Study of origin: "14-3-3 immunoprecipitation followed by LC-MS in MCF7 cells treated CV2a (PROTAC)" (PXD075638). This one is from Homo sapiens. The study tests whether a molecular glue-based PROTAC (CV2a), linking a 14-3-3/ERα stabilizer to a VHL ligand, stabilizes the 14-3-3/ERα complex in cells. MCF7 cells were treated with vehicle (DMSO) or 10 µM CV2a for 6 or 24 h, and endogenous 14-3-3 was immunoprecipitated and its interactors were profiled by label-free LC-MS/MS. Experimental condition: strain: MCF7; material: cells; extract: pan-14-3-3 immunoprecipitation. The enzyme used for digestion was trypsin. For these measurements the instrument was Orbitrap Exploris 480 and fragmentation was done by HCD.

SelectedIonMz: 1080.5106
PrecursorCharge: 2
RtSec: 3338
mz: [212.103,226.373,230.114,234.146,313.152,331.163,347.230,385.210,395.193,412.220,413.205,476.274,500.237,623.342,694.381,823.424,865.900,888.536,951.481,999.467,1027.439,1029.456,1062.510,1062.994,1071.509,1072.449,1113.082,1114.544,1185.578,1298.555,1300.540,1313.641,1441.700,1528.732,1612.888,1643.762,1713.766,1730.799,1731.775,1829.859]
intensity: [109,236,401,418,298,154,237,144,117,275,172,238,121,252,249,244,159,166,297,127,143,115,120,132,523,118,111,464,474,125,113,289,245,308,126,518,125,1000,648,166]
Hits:
1. QTTVSN[+0.9840]SQQAYQEAFEISK, almost certain, 99%
Modified residues: deamidation on N6
Molecular formula: C92H142N24O36
Monoisotopic mass: 2159.0019 Da
Matched intensity: 76%
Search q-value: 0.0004
Organism: Homo sapiens
Order not fixed by the main ion series: Q1-T2, S18-K19
Marked peaks: y2 = 234.15, y3 = 347.23, y4 = 476.27, y5 = 623.34, y6 = 694.38, y7 = 823.42, y8 = 951.48, y9 = 1114.54, y10 = 1185.58, y11 = 1313.64, y12 = 1441.70, y13 = 1528.73, y14 = 1643.76, y15 = 1730.80, y15++ = 865.90, y16 = 1829.86, b2 = 230.11, b3 = 331.16, y15-NH3 = 1713.77, b2-H2O = 212.10, b3-H2O = 313.15, b4-H2O = 412.22, b4-NH3 = 413.21, b5-NH3 = 500.24, b10-NH3 = 1029.46, parent-H2O++ = 1071.51